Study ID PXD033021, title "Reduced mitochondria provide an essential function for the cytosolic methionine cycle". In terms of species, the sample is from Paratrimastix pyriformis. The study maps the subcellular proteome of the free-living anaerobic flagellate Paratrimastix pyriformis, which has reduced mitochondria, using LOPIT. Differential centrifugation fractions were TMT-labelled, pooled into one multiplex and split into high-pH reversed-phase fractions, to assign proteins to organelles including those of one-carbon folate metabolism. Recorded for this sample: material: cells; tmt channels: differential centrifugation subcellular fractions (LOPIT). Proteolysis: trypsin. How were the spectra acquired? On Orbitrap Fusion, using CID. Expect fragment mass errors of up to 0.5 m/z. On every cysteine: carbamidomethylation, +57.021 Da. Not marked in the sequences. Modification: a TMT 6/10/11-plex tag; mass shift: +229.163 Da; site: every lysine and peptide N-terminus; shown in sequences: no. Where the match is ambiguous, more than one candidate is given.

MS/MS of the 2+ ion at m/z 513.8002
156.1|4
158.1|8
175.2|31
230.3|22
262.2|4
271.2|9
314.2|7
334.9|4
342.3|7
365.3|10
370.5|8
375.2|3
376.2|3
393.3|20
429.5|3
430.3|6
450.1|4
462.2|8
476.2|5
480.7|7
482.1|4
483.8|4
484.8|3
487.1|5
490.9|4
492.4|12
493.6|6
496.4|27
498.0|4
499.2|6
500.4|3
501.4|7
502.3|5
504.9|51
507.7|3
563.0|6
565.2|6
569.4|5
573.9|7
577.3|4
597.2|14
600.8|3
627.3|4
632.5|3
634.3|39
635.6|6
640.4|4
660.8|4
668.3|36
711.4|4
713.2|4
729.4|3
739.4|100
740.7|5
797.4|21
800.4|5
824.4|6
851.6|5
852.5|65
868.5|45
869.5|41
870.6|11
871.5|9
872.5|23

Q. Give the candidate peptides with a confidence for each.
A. {"YGFAALR": 0.99}

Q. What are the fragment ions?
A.
739.4: b5
852.5: b6
504.9: precursor-H2O++
634.3: y6
668.3: b4
175.2: y1
393.3: b1
597.2: b3
365.3: a1
271.2: y2-NH3
158.1: y1-NH3
430.3: y4
711.4: a5
577.3: y5
450.1: b2